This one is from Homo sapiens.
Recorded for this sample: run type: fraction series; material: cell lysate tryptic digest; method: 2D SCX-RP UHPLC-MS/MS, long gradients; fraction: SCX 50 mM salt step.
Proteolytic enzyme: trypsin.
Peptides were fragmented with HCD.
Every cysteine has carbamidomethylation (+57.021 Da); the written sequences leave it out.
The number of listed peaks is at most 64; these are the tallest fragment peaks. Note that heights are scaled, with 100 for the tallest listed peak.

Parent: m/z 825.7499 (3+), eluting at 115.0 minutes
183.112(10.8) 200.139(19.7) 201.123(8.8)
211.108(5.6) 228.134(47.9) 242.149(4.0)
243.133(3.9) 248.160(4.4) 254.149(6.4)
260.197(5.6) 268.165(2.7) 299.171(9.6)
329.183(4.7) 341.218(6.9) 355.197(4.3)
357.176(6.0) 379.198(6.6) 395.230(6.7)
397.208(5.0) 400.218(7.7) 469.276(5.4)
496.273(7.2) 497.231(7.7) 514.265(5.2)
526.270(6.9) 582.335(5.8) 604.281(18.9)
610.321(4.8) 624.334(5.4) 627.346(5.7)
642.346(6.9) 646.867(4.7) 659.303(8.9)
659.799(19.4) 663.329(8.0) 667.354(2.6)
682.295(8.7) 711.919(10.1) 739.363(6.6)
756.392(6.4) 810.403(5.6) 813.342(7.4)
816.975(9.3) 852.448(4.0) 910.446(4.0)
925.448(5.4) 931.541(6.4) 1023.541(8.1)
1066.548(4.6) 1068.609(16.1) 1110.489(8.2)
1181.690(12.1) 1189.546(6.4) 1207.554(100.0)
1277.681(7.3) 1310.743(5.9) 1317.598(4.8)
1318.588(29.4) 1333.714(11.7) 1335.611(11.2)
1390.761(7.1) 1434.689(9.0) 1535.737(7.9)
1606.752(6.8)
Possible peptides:
1. LNATNIELATVQPGQN[Deamidated]FHMFTK: 0.65
2. LNATNIELATVQPGQ[Deamidated]NFHMFTK: 0.35
Localization is not certain.
Neutral mass: 2474.228 Da
Interpreted peaks (best match): 248.160 -> y2; 395.230 -> y3; 526.270 -> y4; 663.329 -> y5; 810.403 -> y6; 1110.489 -> y9; 1207.554 -> y10; 604.281 -> y10++; 1335.611 -> y11; 1434.689 -> y12; 1535.737 -> y13; 1606.752 -> y14; 228.134 -> b2; 299.171 -> b3; 400.218 -> b4; 514.265 -> b5; 627.346 -> b6; 756.392 -> b7; 1189.546 -> y10-H2O; 1317.598 -> y11-H2O; 1318.588 -> y11-NH3; 659.303 -> y11-H2O++; 659.799 -> y11-NH3++; 211.108 -> b2-NH3; 497.231 -> b5-NH3; 610.321 -> b6-NH3; 739.363 -> b7-NH3; 852.448 -> b8-NH3; 1023.541 -> b10-H2O; 200.139 -> a2; 183.112 -> int TV-H2O; 201.123 -> int TV; 243.133 -> int IE; 329.183 -> int TNI; 357.176 -> int NIE; 682.295 -> int PGQN[Deamidated]FH